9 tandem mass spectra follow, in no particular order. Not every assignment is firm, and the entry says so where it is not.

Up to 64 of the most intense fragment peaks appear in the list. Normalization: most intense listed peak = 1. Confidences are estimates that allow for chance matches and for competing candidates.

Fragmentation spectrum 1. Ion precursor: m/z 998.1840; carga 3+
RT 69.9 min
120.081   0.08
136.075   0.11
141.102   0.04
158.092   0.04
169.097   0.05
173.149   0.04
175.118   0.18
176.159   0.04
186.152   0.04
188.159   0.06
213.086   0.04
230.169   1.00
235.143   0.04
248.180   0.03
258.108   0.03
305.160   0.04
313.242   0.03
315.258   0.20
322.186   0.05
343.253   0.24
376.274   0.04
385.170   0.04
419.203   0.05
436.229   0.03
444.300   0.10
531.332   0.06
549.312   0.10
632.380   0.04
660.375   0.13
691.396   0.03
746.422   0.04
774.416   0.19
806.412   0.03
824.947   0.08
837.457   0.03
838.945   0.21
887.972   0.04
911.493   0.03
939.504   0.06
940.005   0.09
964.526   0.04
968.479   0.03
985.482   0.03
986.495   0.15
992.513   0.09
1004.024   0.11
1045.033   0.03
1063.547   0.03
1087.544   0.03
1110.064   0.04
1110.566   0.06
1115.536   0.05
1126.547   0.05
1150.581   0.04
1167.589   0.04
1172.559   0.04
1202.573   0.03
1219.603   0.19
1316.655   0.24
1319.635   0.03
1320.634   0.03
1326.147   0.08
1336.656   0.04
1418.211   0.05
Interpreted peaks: 175.12 (y1 +R), 322.19 (y2 +F), 436.23 (y3 +N), 549.31 (y4 +L), 806.41 (y6 +QE), 1063.55 (y9 +GTV), 1150.58 (y10 +S), 1219.60 (y11 +S(-18.01)), 1316.66 (y12 +P), 837.46 (y13(2+) +K(+229.16)), 939.50 (y15(2+) +GF), 1004.02 (y16(2+) +E), 1110.06 (y18(2+) +PD), 343.25 (b1 +(+229.16)-I), 444.30 (b2 +T), 531.33 (b3 +S), 660.38 (b4 +E), 774.42 (b5 +N), 986.50 (b7 +PD), 1115.54 (b8 +E), 1172.56 (b9 +G), 1319.64 (b10 +F), 838.95 (b11(2+) +K(+229.16)), 158.09 (y1-NH3), 305.16 (y2-NH3), 419.20 (y3-NH3), 1202.57 (y11-NH3), 968.48 (b7-H2O), 315.26 (a1), 632.38 (a4), 746.42 (a5), 1087.54 (a8), 992.51 (p-NH3(3+)), 213.09 (PD internal), 258.11 (QE internal), 691.40 (EGFK(+229.16) internal), 120.08 (imm F), 230.17 (intact tag), 940.01 (y15(2+) iso1), 1110.57 (y18(2+) iso1), 1320.63 (b10 iso1)
Assignment: (+229.16)-ITSENPDEGFK(+229.16)PS(-18.01)SGTVQELNFR (high, 85%); or other (very low, 15%)
Calculated mass: 2991.5344 Da | Mass error: -1.4 ppm

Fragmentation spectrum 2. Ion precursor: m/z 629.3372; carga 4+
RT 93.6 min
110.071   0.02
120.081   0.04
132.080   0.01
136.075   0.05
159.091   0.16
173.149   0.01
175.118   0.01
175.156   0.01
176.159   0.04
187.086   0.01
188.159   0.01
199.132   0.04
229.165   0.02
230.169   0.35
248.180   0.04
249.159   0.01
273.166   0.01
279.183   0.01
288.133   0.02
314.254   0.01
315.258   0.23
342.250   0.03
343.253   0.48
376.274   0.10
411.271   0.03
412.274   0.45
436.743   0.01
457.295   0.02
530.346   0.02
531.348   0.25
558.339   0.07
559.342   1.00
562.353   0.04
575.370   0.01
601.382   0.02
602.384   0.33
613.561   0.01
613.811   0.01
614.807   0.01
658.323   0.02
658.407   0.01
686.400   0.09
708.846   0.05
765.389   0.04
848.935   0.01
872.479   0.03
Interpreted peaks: 376.27 (y1 +K(+229.16)), 562.35 (y2 +W), 614.81 (y9(2+)), 658.32 (y10(2+) +S), 708.85 (y11(2+) +T), 765.39 (y12(2+) +L), 343.25 (b1 +(+229.16)-I), 457.30 (b2 +N), 558.34 (b3 +T), 686.40 (b4 +Q), 872.48 (b5 +W), 273.17 (y2-NH3(2+)), 315.26 (a1), 530.35 (a3), 658.41 (a4), 159.09 (imm W), 230.17 (intact tag)
Assignment: (+229.16)-INTQWLLTSGTTEANAWK(+229.16) + a sodium ion in place of a proton (+21.982 Da) (site open) (high, 90%)

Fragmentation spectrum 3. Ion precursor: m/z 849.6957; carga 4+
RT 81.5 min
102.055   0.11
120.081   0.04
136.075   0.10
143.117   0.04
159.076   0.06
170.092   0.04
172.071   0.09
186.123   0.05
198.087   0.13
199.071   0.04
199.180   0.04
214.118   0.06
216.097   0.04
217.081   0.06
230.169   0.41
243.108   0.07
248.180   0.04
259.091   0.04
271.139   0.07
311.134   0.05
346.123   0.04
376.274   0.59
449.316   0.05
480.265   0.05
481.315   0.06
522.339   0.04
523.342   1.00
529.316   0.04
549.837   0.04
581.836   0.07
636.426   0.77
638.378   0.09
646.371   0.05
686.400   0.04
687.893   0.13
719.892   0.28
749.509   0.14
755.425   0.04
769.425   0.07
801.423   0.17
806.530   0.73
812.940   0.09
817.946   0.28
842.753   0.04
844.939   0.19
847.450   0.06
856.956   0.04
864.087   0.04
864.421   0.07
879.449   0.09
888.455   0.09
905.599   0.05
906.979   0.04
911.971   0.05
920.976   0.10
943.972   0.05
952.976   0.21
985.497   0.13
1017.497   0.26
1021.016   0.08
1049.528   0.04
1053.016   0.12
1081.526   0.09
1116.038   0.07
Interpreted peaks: 376.27 (y1 +K(+229.16)), 523.34 (y2 +F), 636.43 (y3 +I), 749.51 (y4 +I), 806.53 (y5 +G), 905.60 (y6 +V), 801.42 (b8(2+)), 844.94 (b9(2+) +S), 888.46 (b10(2+) +S), 952.98 (b11(2+) +E), 1017.50 (b12(2+) +E), 1053.02 (b13(2+) +A), 1081.53 (b14(2+) +G), 879.45 (b10-H2O(2+)), 943.97 (b11-H2O(2+)), 1116.04 (b15-H2O(2+)), 159.08 (SA internal), 172.07 (GN internal), 186.12 (NV-CO internal), 198.09 (AGS-H2O internal), 199.07 (SE-H2O internal), 214.12 (NV internal), 216.10 (AGS internal), 217.08 (SE internal), 243.11 (AGN internal), 259.09 (EE internal), 271.14 (GNV internal), 346.12 (SEE internal), 102.06 (imm E), 120.08 (imm F), 136.08 (imm Y), 230.17 (intact tag)
Assignment: (+229.16)-MK(+229.16)PLWIMY(+79.97)SSEEAGSAGNVGIIFK(+229.16) (high, 95%)
Calculated mass: 3394.7679 Da | Mass error: -4.2 ppm

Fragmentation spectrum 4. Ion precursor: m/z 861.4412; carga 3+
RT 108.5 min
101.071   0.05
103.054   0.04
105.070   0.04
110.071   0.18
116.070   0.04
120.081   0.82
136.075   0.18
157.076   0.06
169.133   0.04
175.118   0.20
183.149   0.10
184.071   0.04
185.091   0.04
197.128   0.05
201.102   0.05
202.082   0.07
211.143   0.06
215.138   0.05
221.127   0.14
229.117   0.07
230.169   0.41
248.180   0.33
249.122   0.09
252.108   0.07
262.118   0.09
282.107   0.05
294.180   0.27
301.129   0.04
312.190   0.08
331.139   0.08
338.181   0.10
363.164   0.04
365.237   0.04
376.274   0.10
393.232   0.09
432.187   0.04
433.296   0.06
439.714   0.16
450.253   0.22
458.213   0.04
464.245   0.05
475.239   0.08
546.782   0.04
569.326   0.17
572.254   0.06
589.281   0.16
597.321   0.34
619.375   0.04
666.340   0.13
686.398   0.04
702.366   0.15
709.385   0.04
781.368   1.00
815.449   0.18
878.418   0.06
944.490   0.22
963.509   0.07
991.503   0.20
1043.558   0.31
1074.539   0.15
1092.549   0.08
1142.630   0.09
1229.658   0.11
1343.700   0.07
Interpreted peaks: 175.12 (y1 +R), 338.18 (y2 +Y), 475.24 (y3 +H), 589.28 (y4 +N), 702.37 (y5 +I), 815.45 (y6 +L), 944.49 (y7 +E), 1043.56 (y8 +V), 1142.63 (y9 +V), 1229.66 (y10 +S), 1343.70 (y11 +N), 393.23 (b1 +(+229.16)-Y), 450.25 (b2 +G), 597.32 (b3 +F), 666.34 (b4 +S(-18.01)), 781.37 (b5 +D), 878.42 (b6 +P), 991.50 (b7 +L), 1092.55 (b8 +T), 458.21 (y3-NH3), 572.25 (y4-NH3), 1074.54 (b8-H2O), 365.24 (a1), 569.33 (a3), 963.51 (a7), 183.15 (PL-CO internal), 184.07 (NS-H2O internal), 197.13 (LT-H2O internal), 202.08 (NS internal), 211.14 (PL internal), 215.14 (LT internal), 221.13 (TF-CO internal), 229.12 (VE internal), 249.12 (TF internal), 252.11 (NH internal), 262.12 (FN internal), 282.11 (S(-18.01)DP internal), 294.18 (PLT-H2O internal), 301.13 (HY internal), 312.19 (PLT internal), 363.16 (TFN internal), 110.07 (imm H), 120.08 (imm F), 136.08 (imm Y), 230.17 (intact tag)
Assignment: (+229.16)-YGFS(-18.01)DPLTFNSVVELINHYR (moderate, 75%); or (+229.16)-YGFSD(-18.01)PLTFNSVVELINHYR (very low, 15%)
Too few site-determining ions to place the modification firmly.

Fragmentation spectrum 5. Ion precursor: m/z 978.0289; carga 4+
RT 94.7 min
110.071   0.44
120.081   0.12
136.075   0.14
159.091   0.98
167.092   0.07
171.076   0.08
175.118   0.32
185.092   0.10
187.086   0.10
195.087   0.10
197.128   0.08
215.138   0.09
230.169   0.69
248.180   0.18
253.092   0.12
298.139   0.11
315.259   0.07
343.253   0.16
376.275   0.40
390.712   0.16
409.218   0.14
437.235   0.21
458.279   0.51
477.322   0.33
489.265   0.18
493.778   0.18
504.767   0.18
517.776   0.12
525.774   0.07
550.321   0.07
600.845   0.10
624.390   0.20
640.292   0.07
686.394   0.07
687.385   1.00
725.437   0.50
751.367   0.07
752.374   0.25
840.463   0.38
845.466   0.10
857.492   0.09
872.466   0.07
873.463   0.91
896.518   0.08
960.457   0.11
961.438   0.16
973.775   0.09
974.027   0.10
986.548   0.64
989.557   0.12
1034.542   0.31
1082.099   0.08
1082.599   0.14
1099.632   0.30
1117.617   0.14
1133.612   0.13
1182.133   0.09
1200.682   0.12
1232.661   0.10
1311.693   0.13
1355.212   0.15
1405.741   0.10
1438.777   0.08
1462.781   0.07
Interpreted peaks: 376.28 (y1 +K(+229.16)), 477.32 (y2 +T), 624.39 (y3 +F), 725.44 (y4 +T), 840.46 (y5 +D), 489.27 (y6(2+) +H), 1034.54 (y7 +G), 517.78 (y7(2+)), 1133.61 (y8 +V), 896.52 (y12(2+)), 989.56 (y13(2+) +W), 1082.10 (y15(2+) +NA), 1117.62 (y16(2+) +A), 1182.13 (y17(2+) +E), 1232.66 (y18(2+) +T), 1311.69 (y20(2+) +GT), 1355.21 (y21(2+) +S), 1405.74 (y22(2+) +T), 343.25 (b1 +(+229.16)-I), 458.28 (b2 +N(+0.98)), 687.39 (b4 +TQ), 873.46 (b5 +W), 986.55 (b6 +L), 1099.63 (b7 +L), 1200.68 (b8 +T), 1082.60 (b7-NH3), 315.26 (a1), 845.47 (a5), 973.78 (p-NH3(4+)), 167.09 (GH-CO internal), 195.09 (GH internal), 197.13 (LT-H2O internal), 215.14 (LT internal), 253.09 (HD internal), 110.07 (imm H), 120.08 (imm F), 159.09 (imm W), 230.17 (intact tag), 974.03 (p-NH3(4+) iso1)
Assignment: (+229.16)-IN(+0.98)TQWLLTSGTTEANAWK(+229.16)STLVGHDTFTK(+229.16) (very high, 98%)
Calculated mass: 3908.0929 Da | Mass error: -1.6 ppm

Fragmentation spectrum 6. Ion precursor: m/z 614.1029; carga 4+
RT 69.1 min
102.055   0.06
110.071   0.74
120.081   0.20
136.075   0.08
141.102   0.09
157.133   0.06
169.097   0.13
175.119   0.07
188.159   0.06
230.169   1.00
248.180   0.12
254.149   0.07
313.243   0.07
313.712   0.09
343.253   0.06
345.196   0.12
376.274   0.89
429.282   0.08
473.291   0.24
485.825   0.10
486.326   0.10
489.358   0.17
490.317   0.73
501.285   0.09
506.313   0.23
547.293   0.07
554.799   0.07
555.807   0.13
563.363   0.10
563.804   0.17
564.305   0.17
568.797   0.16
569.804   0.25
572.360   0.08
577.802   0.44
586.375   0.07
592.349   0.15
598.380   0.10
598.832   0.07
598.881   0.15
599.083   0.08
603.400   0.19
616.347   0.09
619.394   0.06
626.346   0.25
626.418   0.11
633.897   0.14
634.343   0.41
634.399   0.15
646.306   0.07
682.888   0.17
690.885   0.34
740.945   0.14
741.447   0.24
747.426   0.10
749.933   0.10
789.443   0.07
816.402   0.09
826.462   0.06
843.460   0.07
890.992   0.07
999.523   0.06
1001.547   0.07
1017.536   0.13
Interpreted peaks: 376.27 (y1 +K(+229.16)), 490.32 (y2 +N), 603.40 (y3 +L), 572.36 (b3 +(+229.16)-TIQ), 1001.55 (b7), 577.80 (b8(2+) +H(+15.99)), 634.34 (b9(2+) +L), 690.89 (b10(2+) +I), 747.43 (b11(2+) +L), 826.46 (b13(2+) +TG), 473.29 (y2-NH3), 586.38 (y3-NH3), 568.80 (b8-H2O(2+)), 789.44 (b12-NH3(2+)), 102.06 (imm E), 110.07 (imm H), 230.17 (intact tag)
Assignment: (+229.16)-TIQVENSH(+15.99)LILTGAGALNK(+229.16) (very low, 35%); or other (moderate, 65%)

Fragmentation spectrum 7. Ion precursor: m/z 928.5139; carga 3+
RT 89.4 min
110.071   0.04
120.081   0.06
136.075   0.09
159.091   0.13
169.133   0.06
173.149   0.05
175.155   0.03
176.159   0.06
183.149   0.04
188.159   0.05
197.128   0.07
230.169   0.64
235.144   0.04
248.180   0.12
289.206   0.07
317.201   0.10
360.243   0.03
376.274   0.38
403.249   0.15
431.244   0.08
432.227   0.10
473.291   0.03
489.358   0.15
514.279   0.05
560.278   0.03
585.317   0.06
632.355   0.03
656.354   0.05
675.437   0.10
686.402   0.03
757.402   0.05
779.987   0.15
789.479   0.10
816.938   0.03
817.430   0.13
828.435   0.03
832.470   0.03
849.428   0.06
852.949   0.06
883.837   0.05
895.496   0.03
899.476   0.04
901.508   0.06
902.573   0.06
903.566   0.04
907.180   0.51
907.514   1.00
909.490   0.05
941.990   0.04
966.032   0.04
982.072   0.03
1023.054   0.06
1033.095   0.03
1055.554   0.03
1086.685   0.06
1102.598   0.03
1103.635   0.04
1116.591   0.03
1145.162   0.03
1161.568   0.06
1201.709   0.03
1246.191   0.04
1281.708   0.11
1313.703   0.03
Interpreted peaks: 376.27 (y1 +K(+229.16)), 489.36 (y2 +L), 675.44 (y3 +W), 789.48 (y4 +N), 1086.69 (y7 +ALL), 1201.71 (y8 +D), 779.99 (y9(2+) +K(+229.16)), 982.07 (y13(2+)), 1103.64 (y16(2+) +AAT), 317.20 (b1 +(+229.16)-S), 431.24 (b2 +N), 849.43 (b12(2+)), 514.28 (b3-CH4SO), 585.32 (b4-CH4SO), 656.35 (b5-CH4SO), 757.40 (b6-CH4SO), 828.44 (b7-CH4SO), 899.48 (b8-CH4SO), 1161.57 (b10-CH4SO), 289.21 (a1), 403.25 (a2), 907.18 (p-CH4SO(3+)), 120.08 (imm F), 159.09 (imm W), 230.17 (intact tag), 907.51 (p-CH4SO(3+) iso1)
Assignment: (+229.16)-SNM(+15.99)AATAAFN(+0.98)K(+229.16)DALLNWLK(+229.16) (high, 95%)
Calculated mass: 2782.5296 Da | Mass error: -3.5 ppm

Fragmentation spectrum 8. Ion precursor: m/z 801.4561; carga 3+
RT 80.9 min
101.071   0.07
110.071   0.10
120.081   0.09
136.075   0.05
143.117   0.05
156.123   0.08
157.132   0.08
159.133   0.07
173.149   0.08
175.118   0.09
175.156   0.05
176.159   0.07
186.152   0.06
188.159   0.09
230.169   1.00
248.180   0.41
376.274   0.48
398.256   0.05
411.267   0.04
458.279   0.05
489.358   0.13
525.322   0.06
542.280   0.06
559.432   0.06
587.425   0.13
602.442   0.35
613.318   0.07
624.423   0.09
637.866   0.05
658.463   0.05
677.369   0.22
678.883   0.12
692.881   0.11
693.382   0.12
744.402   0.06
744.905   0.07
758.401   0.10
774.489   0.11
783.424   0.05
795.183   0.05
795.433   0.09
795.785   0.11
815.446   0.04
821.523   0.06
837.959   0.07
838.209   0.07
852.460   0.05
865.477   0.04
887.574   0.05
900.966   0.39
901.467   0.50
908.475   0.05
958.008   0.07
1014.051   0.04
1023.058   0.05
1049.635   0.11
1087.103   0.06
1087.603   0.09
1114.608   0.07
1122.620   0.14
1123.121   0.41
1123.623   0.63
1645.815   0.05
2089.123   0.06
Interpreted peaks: none
Assignment: unidentified

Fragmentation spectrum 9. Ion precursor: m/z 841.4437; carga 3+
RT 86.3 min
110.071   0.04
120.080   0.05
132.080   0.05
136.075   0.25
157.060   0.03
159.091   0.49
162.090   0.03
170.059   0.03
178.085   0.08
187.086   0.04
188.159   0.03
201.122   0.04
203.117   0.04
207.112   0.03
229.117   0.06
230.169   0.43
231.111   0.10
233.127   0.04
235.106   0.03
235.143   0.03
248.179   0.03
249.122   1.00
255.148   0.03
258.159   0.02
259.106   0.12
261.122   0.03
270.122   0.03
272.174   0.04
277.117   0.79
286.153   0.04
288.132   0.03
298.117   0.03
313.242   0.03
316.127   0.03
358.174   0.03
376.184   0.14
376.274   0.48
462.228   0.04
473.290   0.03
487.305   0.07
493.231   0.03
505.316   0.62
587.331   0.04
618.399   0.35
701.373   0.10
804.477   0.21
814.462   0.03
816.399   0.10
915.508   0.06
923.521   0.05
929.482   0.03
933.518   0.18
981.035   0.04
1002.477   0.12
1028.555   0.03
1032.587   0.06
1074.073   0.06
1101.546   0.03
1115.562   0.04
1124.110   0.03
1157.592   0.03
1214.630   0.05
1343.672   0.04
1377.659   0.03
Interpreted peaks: 376.27 (y1 +K(+229.16)), 505.32 (y2 +E), 618.40 (y3 +L), 804.48 (y4 +W), 933.52 (y5 +E), 1032.59 (y6 +V), 1377.66 (b9), 487.31 (y2-H2O), 915.51 (y5-H2O), 136.08 (imm Y), 159.09 (imm W), 230.17 (intact tag)
Assignment: (+229.16)-AYVWDNNK(+42.01)DLVEWLEK(+229.16) (very low, 35%); or other (moderate, 65%)

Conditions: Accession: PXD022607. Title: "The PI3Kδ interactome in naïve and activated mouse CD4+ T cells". Sample organism: Mus musculus. Sample details: material: CD4+ T cell blasts; extract: streptavidin affinity purification; mixed: p110δ-AviTag vs control pull-down, unstimulated vs TCR-stimulated. Enzyme: trypsin. MS instrument: Q Exactive Plus | fragmentation: HCD.